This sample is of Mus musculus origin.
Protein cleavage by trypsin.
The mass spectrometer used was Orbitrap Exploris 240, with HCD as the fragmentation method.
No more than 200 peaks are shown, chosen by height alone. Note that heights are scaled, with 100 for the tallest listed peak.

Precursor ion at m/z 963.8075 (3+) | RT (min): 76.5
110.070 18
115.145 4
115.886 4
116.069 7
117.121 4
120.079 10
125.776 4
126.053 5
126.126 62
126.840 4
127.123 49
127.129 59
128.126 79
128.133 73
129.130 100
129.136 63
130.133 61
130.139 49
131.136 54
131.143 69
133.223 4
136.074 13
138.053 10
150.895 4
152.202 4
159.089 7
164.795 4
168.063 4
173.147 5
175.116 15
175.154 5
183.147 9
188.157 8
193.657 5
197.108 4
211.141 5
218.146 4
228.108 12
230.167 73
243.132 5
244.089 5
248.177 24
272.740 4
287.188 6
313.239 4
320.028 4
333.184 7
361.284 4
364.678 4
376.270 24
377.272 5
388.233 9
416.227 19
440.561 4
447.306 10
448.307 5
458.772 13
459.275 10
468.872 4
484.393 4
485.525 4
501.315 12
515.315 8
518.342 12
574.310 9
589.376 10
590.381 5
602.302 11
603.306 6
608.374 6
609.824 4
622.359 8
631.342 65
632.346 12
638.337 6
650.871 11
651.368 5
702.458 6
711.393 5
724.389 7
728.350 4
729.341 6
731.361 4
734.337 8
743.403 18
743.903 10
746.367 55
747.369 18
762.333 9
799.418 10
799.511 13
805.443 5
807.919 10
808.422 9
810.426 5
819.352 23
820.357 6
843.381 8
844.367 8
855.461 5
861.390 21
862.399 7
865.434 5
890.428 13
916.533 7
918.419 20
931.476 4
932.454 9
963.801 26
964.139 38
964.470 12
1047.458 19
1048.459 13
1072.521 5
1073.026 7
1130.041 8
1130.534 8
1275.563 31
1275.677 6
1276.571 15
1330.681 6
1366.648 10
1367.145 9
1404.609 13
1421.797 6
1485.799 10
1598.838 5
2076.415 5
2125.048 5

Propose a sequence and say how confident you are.
(+229.16)-GEWC(+57.02)GVELDEPLGK(+229.16)N(+0.98)DGAVAGTR, almost certain, 99%

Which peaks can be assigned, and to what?
126.126 [reporter ion], 127.123 [reporter ion], 127.129 [reporter ion], 128.126 [reporter ion], 128.133 [reporter ion], 129.130 [reporter ion], 129.136 [reporter ion], 130.133 [reporter ion], 130.139 [reporter ion], 131.136 [reporter ion], 131.143 [reporter ion], 159.089 [imm(W)], 175.116 [y(1)], 183.147 [internal-PL-28], 211.141 [internal-PL], 230.167 [intact tag], 243.132 [internal-EL], 244.089 [internal-DGA], 287.188 [b(1)], 333.184 [y(3)], 364.678 [y(8)-18(2+)], 388.233 [a(2)], 416.227 [b(2)], 574.310 [a(3)], 602.302 [b(3)], 603.306 [b(3) iso1], 609.824 [y(10)(2+)], 631.342 [y(7)], 632.346 [y(7) iso1], 638.337 [y(11)(2+)], 728.350 [y(8)-18], 729.341 [y(8)-17], 734.337 [a(4)], 743.403 [y(13)(2+)], 743.903 [y(13)(2+) iso1], 746.367 [y(8)], 747.369 [y(8) iso1], 762.333 [b(4)], 799.418 [y(14)-17(2+)], 807.919 [y(14)(2+)], 808.422 [y(14)(2+) iso1], 819.352 [b(5)], 820.357 [b(5) iso1], 843.381 [y(9)-18], 844.367 [y(9)-17], 855.461 [internal-PLGK(+229.16)N(+0.98)D], 861.390 [y(9)], 862.399 [y(9) iso1], 865.434 [y(15)(2+)], 890.428 [a(6)], 918.419 [b(6)], 963.801 [precursor(3+)], 964.139 [precursor(3+) iso1], 964.470 [precursor(3+) iso2], 1047.458 [b(7)], 1048.459 [b(7) iso1], 1072.521 [b(15)(2+)], 1073.026 [b(15)(2+) iso1], 1130.041 [b(16)(2+)], 1130.534 [b(16)(2+) iso1], 1275.563 [b(9)], 1275.677 [y(11)], 1276.571 [b(9) iso1], 1404.609 [b(10)], 1485.799 [y(13)]

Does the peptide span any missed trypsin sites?
1, located after K14.

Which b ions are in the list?
b1, b2, b3, b4, b5, b6, b7, b9, b10, b15 and b16.

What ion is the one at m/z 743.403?
m/z: 743.403 | Ion: y(13)(2+) | Description: the last 13 residues (PLGKNDGAVAGTR), charge 2+

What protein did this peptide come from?
CAP-Gly domain-containing linker protein 1 (Clip1, Q922J3), residues 238 to 260 (shared; other genes: 1).